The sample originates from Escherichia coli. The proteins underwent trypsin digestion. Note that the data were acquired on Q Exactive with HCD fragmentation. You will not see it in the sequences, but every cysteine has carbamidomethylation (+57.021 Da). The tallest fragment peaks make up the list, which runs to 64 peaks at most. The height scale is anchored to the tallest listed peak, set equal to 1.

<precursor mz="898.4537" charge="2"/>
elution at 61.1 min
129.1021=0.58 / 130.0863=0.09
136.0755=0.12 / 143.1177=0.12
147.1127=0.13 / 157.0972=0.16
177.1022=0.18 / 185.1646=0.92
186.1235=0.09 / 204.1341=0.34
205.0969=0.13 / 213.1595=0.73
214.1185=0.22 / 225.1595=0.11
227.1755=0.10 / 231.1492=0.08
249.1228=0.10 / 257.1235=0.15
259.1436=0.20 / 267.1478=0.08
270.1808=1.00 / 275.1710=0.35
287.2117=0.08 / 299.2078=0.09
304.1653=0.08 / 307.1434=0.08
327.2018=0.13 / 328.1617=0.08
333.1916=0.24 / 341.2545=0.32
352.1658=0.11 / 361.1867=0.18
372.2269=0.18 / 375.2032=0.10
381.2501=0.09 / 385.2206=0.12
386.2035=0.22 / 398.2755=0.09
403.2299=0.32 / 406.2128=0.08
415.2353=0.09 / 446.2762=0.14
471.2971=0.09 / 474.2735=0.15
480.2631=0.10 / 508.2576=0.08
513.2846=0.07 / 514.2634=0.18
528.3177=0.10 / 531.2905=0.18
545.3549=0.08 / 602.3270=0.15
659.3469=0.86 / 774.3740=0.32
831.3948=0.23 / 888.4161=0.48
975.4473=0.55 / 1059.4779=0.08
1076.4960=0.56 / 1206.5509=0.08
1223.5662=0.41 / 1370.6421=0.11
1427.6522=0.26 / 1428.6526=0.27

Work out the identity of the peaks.
147.1127 y1; 204.1341 y2; 275.1710 y3; 403.2299 y4; 531.2905 y5; 602.3270 y6; 659.3469 y7; 774.3740 y8; 831.3948 y9; 888.4161 y10; 975.4473 y11; 1076.4960 y12; 1223.5662 y13; 1370.6421 y14; 1427.6522 y15; 213.1595 b2; 270.1808 b3; 129.1021 y1-H2O; 130.0863 y1-NH3; 186.1235 y2-H2O; 385.2206 y4-H2O; 386.2035 y4-NH3; 514.2634 y5-NH3; 1059.4779 y12-NH3; 185.1646 a2; 157.0972 int. VG; 177.1022 int. GF-CO; 205.0969 int. GF; 214.1185 int. GVG; 249.1228 int. FT; 257.1235 int. QQ; 304.1653 int. VGF; 328.1617 int. AQQ; 352.1658 int. GFF; 361.1867 int. GVGF; 1428.6526 y15 13C

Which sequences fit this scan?
LVGVGFFTSGGN[Deamidated]GAQQAGK, high, 99%

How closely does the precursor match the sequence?
We calculate m/z 898.4523, so the error is +1.5 ppm.

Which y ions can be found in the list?
y1, y2, y3, y4, y5, y6, y7, y8, y9, y10, y11, y12, y13, y14 and y15.